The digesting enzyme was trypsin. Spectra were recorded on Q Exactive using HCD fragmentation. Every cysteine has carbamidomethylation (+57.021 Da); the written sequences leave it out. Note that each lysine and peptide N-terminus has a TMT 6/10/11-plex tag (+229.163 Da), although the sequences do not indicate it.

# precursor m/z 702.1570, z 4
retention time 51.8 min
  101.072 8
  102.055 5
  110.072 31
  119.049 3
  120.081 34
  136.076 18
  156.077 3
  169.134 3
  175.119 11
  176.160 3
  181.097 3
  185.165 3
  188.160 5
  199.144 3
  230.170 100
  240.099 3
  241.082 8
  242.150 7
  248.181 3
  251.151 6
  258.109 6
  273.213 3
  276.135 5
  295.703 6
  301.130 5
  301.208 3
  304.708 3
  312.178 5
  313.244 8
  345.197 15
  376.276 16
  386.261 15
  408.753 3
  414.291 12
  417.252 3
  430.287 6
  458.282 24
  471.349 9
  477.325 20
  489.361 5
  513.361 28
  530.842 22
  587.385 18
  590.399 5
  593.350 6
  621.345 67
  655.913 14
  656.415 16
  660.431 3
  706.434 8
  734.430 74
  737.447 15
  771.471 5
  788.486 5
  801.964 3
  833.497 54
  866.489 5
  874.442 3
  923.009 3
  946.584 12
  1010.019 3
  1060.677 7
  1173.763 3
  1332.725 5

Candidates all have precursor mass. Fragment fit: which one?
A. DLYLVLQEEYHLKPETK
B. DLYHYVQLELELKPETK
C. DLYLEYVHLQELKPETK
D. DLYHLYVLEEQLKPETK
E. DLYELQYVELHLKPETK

Answer: A, DLYLVLQEEYHLKPETK. Matching b and y ions: 17 for A, 9 for B, 10 for C, 9 for D and 10 for E.

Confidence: 0.99
Fragment assignments: y1 at 376.276, y2 at 477.325, y5 at 1060.677, y5++ at 530.842, y6 at 1173.763, y6++ at 587.385, y7++ at 655.913, y8++ at 737.447, y9++ at 801.964, y10++ at 866.489, b1 at 345.197, b2 at 458.282, b3 at 621.345, b4 at 734.430, b5 at 833.497, b6 at 946.584, b9 at 1332.725, a2 at 430.287, a3 at 593.350, a4 at 706.434, internal-QE-H2O at 240.099, internal-LQ at 242.150, internal-HL at 251.151, internal-QE at 258.109, internal-YH at 301.130, internal-LK at 471.349, internal-YHLK at 771.471, immonium Q at 101.072, immonium E at 102.055, immonium H at 110.072, immonium Y at 136.076, tag ion at 230.170, y7++ iso1 at 656.415